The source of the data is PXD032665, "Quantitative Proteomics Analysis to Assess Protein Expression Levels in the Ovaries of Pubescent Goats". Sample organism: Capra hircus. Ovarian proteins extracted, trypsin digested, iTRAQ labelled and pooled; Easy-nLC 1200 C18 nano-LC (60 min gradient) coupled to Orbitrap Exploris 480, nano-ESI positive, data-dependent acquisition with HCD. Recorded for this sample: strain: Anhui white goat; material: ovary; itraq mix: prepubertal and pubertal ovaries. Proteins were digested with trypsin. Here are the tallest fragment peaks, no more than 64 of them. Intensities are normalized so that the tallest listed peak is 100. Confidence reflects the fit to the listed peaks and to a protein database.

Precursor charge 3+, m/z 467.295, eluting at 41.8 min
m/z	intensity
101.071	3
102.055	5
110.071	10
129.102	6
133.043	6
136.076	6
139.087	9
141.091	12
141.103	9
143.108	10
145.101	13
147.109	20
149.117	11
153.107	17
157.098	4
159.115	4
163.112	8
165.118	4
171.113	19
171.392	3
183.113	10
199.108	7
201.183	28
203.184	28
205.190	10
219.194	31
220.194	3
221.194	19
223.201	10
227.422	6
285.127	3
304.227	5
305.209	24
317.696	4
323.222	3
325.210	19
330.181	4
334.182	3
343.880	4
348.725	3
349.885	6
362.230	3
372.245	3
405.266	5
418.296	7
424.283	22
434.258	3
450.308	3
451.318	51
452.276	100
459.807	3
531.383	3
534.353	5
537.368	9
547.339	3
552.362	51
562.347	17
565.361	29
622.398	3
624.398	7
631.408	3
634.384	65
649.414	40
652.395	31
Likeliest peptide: (itraq8)-FISVPTK(itraq8) [95%]
PTMs: an iTRAQ 8-plex tag on the N-terminus and an iTRAQ 8-plex tag on K7
Molecular formula: C52[13C]14H110N14[15N]2O16
Calculated monoisotopic mass: 1398.8696 Da
Intensity explained: 55%
Backbone bonds with an ion: 6 of 6
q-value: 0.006
Protein: procollagen galactosyltransferase (A0A8C2P3F5)
Position in protein: 328-334
Measured neutral mass: 1398.863 Da
Fragment matches:
b1	452.28
b3-H2O	634.38
y2	552.36
y1	451.32
y3	649.41
b3	652.40
b2	565.36
whole tag	305.21
a1	424.28
y3 2+	325.21
internal-PT-CO	171.11
a2	537.37
internal-PT	199.11
a3	624.40
y2-H2O	534.35
y3-H2O	631.41